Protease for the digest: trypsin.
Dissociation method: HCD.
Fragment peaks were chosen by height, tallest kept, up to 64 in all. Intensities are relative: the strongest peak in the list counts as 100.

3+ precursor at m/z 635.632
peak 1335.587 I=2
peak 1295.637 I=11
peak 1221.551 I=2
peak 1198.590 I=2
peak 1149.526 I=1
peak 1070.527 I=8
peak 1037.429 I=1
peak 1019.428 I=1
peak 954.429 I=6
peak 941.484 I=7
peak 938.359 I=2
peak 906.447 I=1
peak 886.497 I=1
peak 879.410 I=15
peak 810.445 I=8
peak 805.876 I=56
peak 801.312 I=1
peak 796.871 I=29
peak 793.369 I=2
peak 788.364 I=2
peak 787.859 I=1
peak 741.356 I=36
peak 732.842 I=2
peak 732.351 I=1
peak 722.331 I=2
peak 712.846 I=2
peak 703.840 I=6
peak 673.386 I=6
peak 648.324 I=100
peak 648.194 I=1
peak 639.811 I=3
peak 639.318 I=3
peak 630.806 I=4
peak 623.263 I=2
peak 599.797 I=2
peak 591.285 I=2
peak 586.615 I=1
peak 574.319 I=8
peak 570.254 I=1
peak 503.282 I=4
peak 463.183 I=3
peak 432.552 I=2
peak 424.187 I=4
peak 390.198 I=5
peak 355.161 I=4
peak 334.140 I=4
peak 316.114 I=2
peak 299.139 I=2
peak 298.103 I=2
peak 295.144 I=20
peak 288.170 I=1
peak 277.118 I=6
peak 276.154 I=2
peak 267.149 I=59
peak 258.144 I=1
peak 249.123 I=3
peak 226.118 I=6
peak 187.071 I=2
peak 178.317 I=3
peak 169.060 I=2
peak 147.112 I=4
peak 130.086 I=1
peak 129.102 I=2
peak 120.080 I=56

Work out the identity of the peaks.
- immonium F, 120.080
- y(1)-18, 129.102
- y(1)-17, 130.086
- y(1), 147.112
- int EG-18, 169.060
- int EG, 187.071
- int PQ, 226.118
- int FE-28, 249.123
- y(2)-18, 258.144
- a(2), 267.149
- y(2), 276.154
- int FE, 277.118
- b(2), 295.144
- int EGE-18, 298.103
- int EGE, 316.114
- int FEG, 334.140
- int EPQ, 355.161
- y(3), 390.198
- b(3), 424.187
- int FEGE, 463.183
- y(4), 503.282
- y(5), 574.319
- y(10)-17^2, 591.285
- y(10)^2, 599.797
- int PQEMH, 623.263
- y(11)-18^2, 639.318
- y(11)-17^2, 639.811
- y(11)^2, 648.324
- y(6), 673.386
- y(12)-18^2, 703.840
- y(12)^2, 712.846
- int PQEMHV, 722.331
- y(13)-18^2, 732.351
- y(13)-17^2, 732.842
- y(13)^2, 741.356
- y(14)-18^2, 796.871
- y(14)^2, 805.876
- y(7), 810.445
- y(15)^2, 879.410
- y(8), 941.484
- y(9), 1070.527
- y(10), 1198.590
- y(11), 1295.637

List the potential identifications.
FFEGEPQEMHVALNEK
Assignment confidence: 0.99

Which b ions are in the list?
b2 and b3.

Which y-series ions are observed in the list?
y1, y2, y3, y4, y5, y6, y7, y8, y9, y10, y11, y12, y13, y14 and y15.

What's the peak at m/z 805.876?
For m/z 805.876, the assignment is y(14)^2: the last 14 residues (EGEPQEMHVALNEK), charge 2+.